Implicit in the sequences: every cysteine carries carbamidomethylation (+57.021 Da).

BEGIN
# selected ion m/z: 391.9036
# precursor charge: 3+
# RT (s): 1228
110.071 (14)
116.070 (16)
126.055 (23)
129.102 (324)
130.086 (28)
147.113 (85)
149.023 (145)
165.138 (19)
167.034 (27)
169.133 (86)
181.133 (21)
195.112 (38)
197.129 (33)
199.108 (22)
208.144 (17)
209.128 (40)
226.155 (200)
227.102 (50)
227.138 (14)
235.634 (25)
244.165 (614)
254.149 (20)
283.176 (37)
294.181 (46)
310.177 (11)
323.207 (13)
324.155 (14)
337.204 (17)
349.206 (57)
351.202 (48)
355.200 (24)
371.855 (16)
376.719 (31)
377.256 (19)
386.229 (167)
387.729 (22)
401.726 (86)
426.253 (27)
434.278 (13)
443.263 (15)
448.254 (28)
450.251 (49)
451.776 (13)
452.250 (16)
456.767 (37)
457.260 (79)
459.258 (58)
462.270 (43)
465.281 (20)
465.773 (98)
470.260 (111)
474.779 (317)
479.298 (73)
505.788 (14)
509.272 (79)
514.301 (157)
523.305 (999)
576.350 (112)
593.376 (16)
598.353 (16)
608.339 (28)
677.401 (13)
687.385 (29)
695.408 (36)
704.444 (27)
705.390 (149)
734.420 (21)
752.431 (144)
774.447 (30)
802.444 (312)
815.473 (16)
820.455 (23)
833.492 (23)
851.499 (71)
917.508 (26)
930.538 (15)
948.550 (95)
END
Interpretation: KPPVGPKPEPK
Posterior probability: 0.99
PTMs: none
Precursor mass error: -2.4 ppm
Intensity explained: 78%
Peaks accounted for:
129.102  y1-H2O
130.086  y1-NH3
147.113  y1
169.133  int(PV-CO)
195.112  int(PP)
197.129  int(PV)
199.108  int(PE-CO)
208.144  b2-H2O
209.128  b2-NH3
226.155  b2
227.102  int(PE)
227.138  y2-NH3
235.634  y4 2+
244.165  y2
254.149  int(PVG)
283.176  int(GPK)
294.181  int(PPV)
323.207  b3
324.155  int(PEP)
349.206  y10 3+
351.202  int(PPVG)
355.200  y3-H2O
376.719  y7 2+
386.229  precursor-NH3 3+
426.253  y8 2+
448.254  int(PPVGP)
452.250  y4-H2O
456.767  b9-H2O 2+
457.260  b9-NH3 2+
462.270  b5-NH3
465.773  b9 2+
470.260  y4
474.779  y9 2+
479.298  b5
505.788  b10-NH3 2+
514.301  b10 2+
523.305  y10 2+
576.350  b6
598.353  y5
677.401  y6-H2O
695.408  y6
704.444  b7
734.420  y7-H2O
752.431  y7
833.492  y8-H2O
851.499  y8
930.538  b9
948.550  y9

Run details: Organism of origin: Homo sapiens. The method of fragmentation was HCD.